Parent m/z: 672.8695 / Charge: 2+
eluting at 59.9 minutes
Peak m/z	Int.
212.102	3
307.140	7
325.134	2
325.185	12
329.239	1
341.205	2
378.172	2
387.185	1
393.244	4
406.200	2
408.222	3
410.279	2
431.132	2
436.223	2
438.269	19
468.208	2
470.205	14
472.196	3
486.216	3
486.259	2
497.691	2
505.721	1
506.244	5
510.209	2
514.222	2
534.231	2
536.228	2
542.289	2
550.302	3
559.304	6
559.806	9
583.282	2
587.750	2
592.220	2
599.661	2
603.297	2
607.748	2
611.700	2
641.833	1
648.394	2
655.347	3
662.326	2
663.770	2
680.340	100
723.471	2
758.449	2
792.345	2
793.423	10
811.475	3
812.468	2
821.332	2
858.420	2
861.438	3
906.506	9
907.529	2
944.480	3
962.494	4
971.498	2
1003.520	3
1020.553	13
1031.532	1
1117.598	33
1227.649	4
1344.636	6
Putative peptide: VQPNLIPIYC[+57.0215]K, 99%
Modifications: carbamidomethylation on C10 | Elemental formula: C62H101N15O16S | Calculated mass: 1343.7271 Da | Mass error: -2.0 ppm
Fragment assignments:
212.102  internal-PN
307.140  y_2+
325.185  b_3+
438.269  internal-PNLI
470.205  y_3+
534.231  internal-PIYC[+57.0215]
559.304  y_9++
583.282  y_4+
680.340  y_5+
793.423  y_6+
906.506  y_7+
1003.520  y_8-NH3+
1020.553  y_8+
1117.598  y_9+

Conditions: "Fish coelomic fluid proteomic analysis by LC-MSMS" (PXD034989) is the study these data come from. Digestion was done with trypsin. MS/MS acquired on timsTOF Pro.